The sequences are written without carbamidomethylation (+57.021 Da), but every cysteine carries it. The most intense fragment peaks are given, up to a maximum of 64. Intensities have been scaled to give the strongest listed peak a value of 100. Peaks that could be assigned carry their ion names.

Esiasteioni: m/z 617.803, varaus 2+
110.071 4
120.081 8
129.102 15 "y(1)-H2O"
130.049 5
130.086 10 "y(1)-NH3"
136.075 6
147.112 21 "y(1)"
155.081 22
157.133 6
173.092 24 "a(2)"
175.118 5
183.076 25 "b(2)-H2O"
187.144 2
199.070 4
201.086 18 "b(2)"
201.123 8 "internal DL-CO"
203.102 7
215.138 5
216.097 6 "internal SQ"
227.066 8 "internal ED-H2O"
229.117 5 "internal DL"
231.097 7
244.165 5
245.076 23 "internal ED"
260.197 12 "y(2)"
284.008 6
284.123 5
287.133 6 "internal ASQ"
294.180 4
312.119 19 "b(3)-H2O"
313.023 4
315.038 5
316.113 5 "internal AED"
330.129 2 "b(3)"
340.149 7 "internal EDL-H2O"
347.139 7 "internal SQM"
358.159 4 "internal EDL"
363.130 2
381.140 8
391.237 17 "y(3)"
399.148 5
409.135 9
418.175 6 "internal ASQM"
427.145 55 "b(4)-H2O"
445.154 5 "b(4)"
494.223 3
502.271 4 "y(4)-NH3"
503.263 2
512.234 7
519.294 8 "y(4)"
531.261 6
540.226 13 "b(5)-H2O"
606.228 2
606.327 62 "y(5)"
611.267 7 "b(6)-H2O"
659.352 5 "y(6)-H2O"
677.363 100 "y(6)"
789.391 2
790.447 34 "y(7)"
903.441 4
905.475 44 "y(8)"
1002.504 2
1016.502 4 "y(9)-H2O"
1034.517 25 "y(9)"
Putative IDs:
#1 EAEDLASQMLK (prob. 99%)
Intensity explained: 79% | Bonds covered: 9 of 10 | Organism: Homo sapiens | Observed mass: 1233.591 Da | Order not fixed by the main ion series: E1-A2

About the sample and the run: Sample source (organism): Homo sapiens. The fragments were produced by HCD.